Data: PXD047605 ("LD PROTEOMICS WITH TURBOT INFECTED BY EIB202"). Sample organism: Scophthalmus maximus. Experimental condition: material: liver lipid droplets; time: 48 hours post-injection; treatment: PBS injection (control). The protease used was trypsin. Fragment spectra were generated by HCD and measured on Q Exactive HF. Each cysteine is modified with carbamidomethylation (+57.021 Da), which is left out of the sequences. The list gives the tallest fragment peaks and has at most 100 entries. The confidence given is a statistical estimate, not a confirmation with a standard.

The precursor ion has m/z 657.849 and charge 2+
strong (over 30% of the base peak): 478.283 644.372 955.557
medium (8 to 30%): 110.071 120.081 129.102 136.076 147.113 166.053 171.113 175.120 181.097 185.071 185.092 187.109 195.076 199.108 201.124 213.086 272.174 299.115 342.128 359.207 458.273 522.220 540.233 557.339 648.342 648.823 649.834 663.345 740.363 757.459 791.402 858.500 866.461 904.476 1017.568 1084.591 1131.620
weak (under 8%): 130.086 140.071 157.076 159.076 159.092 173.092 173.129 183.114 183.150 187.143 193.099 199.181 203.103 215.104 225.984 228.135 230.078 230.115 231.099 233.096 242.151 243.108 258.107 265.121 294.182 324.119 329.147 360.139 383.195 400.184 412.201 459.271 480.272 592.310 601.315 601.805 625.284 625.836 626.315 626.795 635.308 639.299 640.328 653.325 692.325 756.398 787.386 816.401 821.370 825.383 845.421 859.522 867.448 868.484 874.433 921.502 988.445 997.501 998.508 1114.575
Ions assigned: 955.557: y9; 644.372: y6; 478.283: y9(2+); 757.459: y7; 213.086: b2-H2O; 458.273: y4; 858.500: y8; 359.207: y3; 342.128: b3-H2O; 175.120: y1; 557.339: y5; 185.092: internal SP; 199.108: internal PT; 171.113: internal PT-CO; 1084.591: y10; 201.124: internal IS; 181.097: internal PT-H2O; 272.174: y2; 540.233: b5-H2O; 187.109: internal SV; 203.103: a2; 231.099: b2; 360.139: b3; 173.129: internal IS-CO; 653.325: b6-H2O; 183.114: internal IS-H2O
Top hit: ETEPTISVVSPR, 99%
Modified residues: none | Elemental formula: C56H95N15O21 | Calculated monoisotopic mass: 1313.6827 Da | Cleavages seen: 10 of 11 | Measured neutral mass: 1313.683 Da | Order not shown by the fragments: E1-T2